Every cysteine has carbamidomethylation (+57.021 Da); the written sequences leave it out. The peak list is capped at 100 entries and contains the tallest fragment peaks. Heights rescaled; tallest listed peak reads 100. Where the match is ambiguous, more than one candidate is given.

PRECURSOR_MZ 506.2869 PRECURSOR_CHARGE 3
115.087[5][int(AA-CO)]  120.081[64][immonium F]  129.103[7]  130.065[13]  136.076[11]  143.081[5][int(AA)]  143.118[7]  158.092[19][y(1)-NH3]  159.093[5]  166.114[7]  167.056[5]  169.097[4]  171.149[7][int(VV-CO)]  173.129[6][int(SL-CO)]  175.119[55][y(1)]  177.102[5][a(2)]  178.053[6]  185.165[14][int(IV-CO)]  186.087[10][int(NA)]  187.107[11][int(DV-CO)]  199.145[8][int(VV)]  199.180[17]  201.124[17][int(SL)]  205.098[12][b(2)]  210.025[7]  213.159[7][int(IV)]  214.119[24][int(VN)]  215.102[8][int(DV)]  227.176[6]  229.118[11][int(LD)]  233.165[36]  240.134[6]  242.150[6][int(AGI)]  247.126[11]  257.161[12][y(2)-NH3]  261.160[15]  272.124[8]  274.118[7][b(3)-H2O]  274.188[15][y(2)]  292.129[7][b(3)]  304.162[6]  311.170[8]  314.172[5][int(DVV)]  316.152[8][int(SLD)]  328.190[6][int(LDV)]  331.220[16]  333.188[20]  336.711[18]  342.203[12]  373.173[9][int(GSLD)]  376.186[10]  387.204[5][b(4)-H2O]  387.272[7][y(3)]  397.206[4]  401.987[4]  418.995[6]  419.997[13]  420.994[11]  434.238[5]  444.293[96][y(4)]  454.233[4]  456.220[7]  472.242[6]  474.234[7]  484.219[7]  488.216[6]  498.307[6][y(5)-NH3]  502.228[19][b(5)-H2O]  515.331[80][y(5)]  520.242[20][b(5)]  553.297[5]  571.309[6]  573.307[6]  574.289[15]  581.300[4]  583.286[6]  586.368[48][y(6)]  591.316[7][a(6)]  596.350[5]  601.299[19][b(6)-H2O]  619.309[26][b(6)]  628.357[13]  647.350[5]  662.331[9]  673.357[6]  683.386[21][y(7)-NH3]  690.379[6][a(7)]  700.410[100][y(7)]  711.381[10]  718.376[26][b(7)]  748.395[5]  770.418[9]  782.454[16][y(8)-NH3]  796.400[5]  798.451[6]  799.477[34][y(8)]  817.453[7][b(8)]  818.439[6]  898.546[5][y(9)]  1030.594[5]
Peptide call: FGSLDVVVNAAGIVR [99%]
Mods: none
Theoretical neutral mass: 1515.8409 Da
Matched intensity: 66%
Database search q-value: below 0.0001
Taxon: Frankia alni

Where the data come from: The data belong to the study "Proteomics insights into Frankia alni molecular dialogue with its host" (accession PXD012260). Organism(s): Frankia alni ACN14a. Experimental condition: strain: ACN14a. The sample was digested using trypsin. The instrument in this experiment was Q Exactive.